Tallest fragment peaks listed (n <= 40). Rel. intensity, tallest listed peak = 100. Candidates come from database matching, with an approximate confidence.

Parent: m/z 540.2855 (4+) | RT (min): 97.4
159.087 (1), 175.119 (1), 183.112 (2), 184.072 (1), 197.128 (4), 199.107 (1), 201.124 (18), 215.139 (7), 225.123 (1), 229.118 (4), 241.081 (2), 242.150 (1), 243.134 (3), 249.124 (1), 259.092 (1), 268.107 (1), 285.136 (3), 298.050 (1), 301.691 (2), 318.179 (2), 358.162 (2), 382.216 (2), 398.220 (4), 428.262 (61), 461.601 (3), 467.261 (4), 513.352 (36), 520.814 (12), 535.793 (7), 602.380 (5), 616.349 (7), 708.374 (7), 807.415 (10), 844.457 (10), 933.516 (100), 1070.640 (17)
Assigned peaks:
- a2, 201.124
- internal-LE-CO, 215.139
- internal-LE-H2O, 225.123
- b2, 229.118
- internal-EE-H2O, 241.081
- internal-LE, 243.134
- internal-EE, 259.092
- internal-FH, 285.136
- y3, 318.179
- b3, 358.162
- internal-LFH, 398.220
- y8^2+, 467.261
- y9^2+, 535.793
- internal-PKYNI, 616.349
- y6, 708.374
- b13^2+, 807.415
- y14^2+, 844.457
- y8, 933.516
Call: DLEIEEVLFHPKYNINGK (confidence 90%)
PTMs: none
Calculated mass: 2157.1106 Da
Precursor error: +1.1 ppm
Matched intensity: 55%
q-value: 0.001
Neutral mass: 2157.113 Da

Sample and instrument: Sample organism: Mus musculus. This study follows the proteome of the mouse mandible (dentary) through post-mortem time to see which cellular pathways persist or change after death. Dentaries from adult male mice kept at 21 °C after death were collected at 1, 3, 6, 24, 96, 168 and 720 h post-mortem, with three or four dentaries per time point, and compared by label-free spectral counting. Sample details: strain: CBB6F1; material: mandible (dentary); genotype: wild type; treatment: post-mortem at 21 °C; time: 24 h post-mortem. Peptides were generated by digestion with trypsin. MS used: Q Exactive.